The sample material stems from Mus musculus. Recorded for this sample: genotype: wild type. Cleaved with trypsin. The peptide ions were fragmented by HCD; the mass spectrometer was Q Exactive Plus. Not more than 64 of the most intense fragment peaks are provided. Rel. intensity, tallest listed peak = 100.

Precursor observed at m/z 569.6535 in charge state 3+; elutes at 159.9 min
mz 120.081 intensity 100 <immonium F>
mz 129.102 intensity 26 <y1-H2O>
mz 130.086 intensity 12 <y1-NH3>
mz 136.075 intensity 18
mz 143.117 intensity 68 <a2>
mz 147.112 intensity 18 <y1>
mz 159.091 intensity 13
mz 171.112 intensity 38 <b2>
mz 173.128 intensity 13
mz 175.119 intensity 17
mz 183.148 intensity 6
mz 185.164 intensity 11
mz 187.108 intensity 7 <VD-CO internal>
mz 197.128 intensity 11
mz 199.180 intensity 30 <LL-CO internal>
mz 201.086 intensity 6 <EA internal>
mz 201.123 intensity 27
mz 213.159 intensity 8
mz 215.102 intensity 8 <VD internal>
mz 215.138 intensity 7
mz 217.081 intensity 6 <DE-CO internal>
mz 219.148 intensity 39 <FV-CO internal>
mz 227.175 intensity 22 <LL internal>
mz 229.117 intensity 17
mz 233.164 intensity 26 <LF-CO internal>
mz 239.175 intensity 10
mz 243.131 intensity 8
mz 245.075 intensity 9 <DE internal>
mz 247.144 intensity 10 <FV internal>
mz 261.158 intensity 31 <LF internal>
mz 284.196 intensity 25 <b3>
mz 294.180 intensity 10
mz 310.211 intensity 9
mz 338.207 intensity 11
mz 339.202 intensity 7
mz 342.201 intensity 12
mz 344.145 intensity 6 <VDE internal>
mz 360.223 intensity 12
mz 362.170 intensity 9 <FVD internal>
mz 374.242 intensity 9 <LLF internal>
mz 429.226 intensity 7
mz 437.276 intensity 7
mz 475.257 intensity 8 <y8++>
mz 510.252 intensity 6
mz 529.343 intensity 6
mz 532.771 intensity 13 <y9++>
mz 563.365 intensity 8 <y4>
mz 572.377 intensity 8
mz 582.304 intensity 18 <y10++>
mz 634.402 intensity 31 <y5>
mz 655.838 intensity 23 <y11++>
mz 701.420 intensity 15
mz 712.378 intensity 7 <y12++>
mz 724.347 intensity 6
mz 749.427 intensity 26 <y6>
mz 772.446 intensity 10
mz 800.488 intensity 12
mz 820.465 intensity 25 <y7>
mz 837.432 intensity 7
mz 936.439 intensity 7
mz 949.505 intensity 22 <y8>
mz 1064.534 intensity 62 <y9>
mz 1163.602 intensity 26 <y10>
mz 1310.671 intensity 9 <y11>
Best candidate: GLLLFVDEADAFLRK
Estimated probability: 99%
Modifications: none | Theoretical neutral mass: 1705.9403 Da | Precursor error: -1.0 ppm | Backbone bonds with an ion: 11 of 14 | Protein match: ATPase family AAA domain-containing protein 3A (Atad3a, Q925I1) | Residues: 404-418 | Protein's organism: Mus musculus | Neutral mass: 1705.939 Da